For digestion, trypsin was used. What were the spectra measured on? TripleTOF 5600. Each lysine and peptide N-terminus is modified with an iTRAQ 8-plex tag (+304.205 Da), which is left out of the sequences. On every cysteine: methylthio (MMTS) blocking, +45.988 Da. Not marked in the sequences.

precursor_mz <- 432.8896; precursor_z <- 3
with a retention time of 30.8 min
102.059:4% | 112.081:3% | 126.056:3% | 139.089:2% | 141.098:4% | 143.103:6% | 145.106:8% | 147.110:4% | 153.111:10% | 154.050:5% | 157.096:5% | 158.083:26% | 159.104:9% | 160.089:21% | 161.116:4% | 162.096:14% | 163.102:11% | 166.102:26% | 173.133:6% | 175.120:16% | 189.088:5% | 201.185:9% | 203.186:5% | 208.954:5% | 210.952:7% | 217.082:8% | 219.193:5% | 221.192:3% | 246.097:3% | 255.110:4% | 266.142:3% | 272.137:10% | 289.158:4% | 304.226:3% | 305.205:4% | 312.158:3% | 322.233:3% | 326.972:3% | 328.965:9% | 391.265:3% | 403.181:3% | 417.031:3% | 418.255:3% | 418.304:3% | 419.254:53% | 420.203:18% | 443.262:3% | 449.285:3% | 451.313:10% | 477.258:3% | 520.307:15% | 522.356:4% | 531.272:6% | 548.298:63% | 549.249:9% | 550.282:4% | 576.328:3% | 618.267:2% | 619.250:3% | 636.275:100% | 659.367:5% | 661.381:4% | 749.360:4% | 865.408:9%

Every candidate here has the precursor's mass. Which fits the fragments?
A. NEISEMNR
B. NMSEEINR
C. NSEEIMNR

A, sequence NEISEMNR. Matching b and y ions: 9 for A, 3 for B and 4 for C.

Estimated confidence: confident
Matched peaks: y_1 175.120, internal SE-CO 189.088, internal SE 217.082, y_2-NH3 272.137, y_2 289.158, a_1 391.265, y_3-NH3 403.181, b_1 419.254, y_3 420.203, a_2 520.307, b_2-NH3 531.272, b_2 548.298, y_4 549.249, y_5-H2O 618.267, y_5-NH3 619.250, y_5 636.275, b_3 661.381, y_6 749.360